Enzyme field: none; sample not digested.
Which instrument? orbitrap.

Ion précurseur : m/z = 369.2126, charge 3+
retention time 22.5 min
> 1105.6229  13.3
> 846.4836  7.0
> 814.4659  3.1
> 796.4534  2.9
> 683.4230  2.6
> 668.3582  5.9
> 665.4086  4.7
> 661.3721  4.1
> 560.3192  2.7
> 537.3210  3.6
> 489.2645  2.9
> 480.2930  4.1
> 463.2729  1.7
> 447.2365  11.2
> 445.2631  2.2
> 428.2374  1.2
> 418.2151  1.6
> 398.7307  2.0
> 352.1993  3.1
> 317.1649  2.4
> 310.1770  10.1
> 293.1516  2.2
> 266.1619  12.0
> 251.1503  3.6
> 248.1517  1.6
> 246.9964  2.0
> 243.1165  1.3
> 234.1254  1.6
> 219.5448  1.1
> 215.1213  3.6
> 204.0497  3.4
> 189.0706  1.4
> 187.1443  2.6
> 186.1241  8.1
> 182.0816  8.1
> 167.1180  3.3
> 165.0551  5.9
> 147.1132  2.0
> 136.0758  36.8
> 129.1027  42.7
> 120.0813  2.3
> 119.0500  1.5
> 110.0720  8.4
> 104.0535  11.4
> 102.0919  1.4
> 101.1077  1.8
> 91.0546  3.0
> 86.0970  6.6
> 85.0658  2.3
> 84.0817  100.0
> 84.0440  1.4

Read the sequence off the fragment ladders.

A precursor at m/z 369.2126 with charge 3+ means a neutral mass of 1104.616 Da.

From a start of water plus a proton (19.018), the y ions read from the C-terminal end:
y1 182.0816: +163.0638 = Y
y2 310.1770: +128.0954 = K
y3 447.2365: +137.0595 = H
y4 560.3192: +113.0827 = L/I
y5 661.3721: +101.0529 = T
y7 846.4836: +185.1115 = possibly G + K (order not shown)
Between the last y ion and the whole peptide (MH+): 259.14 = possibly K + M (order not shown)

Take a proton (1.007) as the start and read the b series from the N-terminus:
b 317.1649: +316.1576 = a gap of unknown composition
b 445.2631: +128.0982 = K
b 796.4534: +351.1903 = a gap of unknown composition
What is left from the last b ion to MH+ less water: 291.16 = possibly K + Y (order not shown)

The complement of y 846.4836 lies 57.02 from b 317.1649: G

Combined: [259.14]GKTLHKY. These steps give only the mass of each gap. Read L as L or I.

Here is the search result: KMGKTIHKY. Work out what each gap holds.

- KM: calculated 259.135, observed 259.14
Whole peptide: calculated 1104.611 Da, measured 1104.616.

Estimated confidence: 99%
Assignments:
84.0817,Imm-K-NH3
136.0758,Imm-Y
1105.6229,prec
104.0535,Imm-M
447.2365,y3
310.1770,y2
110.0720,Imm-H
182.0816,y1
846.4836,y7
86.0970,Imm-L/I
661.3721,y5
480.2930,internal KTIH
352.1993,internal TIH
796.4534,b7
489.2645,y8++
560.3192,y4
317.1649,b3
293.1516,y2-NH3
445.2631,b4
398.7307,b7++
101.1077,a1
418.2151,internal MGKT
243.1165,b2-NH3
428.2374,b4-NH3